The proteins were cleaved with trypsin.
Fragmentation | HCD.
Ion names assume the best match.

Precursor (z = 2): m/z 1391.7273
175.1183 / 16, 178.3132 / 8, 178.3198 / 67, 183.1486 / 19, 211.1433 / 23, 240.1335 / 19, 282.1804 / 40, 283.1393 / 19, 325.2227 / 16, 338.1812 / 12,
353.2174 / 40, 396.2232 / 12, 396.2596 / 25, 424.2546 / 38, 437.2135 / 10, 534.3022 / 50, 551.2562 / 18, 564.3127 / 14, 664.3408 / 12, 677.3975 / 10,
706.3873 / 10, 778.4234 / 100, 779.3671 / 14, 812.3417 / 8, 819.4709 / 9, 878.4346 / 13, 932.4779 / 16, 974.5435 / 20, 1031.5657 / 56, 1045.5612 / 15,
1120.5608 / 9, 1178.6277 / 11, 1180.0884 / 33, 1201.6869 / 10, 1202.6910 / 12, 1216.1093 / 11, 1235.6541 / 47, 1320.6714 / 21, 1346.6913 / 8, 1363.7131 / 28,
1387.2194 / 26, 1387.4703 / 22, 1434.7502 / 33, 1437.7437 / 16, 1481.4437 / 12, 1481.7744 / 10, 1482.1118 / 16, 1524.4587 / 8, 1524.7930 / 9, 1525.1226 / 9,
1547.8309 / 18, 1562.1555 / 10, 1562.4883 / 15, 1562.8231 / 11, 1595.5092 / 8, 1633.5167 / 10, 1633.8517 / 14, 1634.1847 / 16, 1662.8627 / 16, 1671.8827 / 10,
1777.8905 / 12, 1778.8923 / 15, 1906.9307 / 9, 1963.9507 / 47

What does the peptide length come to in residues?
The peptide is 27 residues long.

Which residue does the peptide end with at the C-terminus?
R, that is, arginine.

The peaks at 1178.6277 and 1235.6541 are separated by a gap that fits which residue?
Here the gap is 57.0264, a match for glycine (G) with its residue mass of 57.0215.

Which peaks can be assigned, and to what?
y1 +R (175.1183); y2 +Y (338.1812); y4 +PV (534.3022); y6 +PF (778.4234); y8 +PV (974.5435); y9 +G (1031.5657); y10 +F (1178.6277); y11 +G (1235.6541); y12 +Q (1363.7131); y13 +A (1434.7502); y14 +L (1547.8309); y15 +D (1662.8627); y16 +D (1777.8905); y17 +E (1906.9307); y18 +G (1963.9507); y22^2 (1180.0884); y25^2 +PLA (1320.6714); b3 +AAP (240.1335); b4 +L (353.2174); b5 +A (424.2546); b8 +PNA (706.3873); b9 +L (819.4709); b12 +GED (1120.5608); y5-NH3 (664.3408); y12-NH3 (1346.6913); a4 (325.2227); a5 (396.2596); int. PL-CO (183.1486); int. PL (211.1433); int. APL (282.1804); int. APN (283.1393); int. LAPN (396.2232); int. PLAPNA (564.3127); y16 isotope (1778.8923)

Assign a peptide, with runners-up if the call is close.
* AAPLAPNALGEDDLAQGFGPVPFPVYR, probability 90%

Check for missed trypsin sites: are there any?
No site was missed.